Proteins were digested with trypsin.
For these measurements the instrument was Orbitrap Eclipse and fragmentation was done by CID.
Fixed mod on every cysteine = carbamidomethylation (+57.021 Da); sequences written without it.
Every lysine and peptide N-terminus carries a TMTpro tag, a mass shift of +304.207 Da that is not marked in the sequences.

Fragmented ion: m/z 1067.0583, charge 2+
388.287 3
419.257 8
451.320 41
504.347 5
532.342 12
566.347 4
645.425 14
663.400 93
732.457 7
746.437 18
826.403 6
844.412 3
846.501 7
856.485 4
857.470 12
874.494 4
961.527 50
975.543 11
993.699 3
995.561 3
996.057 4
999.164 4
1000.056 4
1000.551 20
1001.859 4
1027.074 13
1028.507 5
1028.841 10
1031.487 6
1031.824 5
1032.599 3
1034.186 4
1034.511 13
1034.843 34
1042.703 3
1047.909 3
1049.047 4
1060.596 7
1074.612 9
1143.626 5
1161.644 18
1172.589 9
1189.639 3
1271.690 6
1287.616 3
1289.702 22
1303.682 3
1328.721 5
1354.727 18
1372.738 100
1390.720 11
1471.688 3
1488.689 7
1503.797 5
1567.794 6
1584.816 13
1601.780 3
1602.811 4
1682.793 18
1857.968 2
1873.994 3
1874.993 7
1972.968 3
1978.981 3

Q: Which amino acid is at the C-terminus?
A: Lysine, written K.

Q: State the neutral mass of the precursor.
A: 2132.102 Da, calculated as (m/z − 1.00728) × 2.

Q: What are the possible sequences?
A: NILSNDVTQT[Phospho]PDK
Estimated confidence: almost certain, 99%

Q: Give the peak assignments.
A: 1372.738 is b10-H3PO4 | 663.400 is y3 | 961.527 is b6 | 451.320 is y1 | 1289.702 is b9 | 746.437 is y4-H3PO4 | 1682.793 is b12 | 1161.644 is b8 | 645.425 is b3 | 1584.816 is b12-H3PO4 | 532.342 is b2 | 1390.720 is y10-H3PO4 | 975.543 is y6-H3PO4 | 1172.589 is y7 | 1074.612 is y7-H3PO4 | 419.257 is b1 | 846.501 is b5 | 1060.596 is b7 | 732.457 is b4 | 1488.689 is y10 | 1271.690 is b9-H2O | 826.403 is y4-H2O | 1503.797 is y11-H3PO4 | 1143.626 is b8-H2O | 504.347 is a2 | 874.494 is y5-H3PO4 | 566.347 is y2 | 1601.780 is y11 | 844.412 is y4 | 1189.639 is y8-H3PO4 | 1032.599 is a7 | 1303.682 is y9-H3PO4 | 1287.616 is y8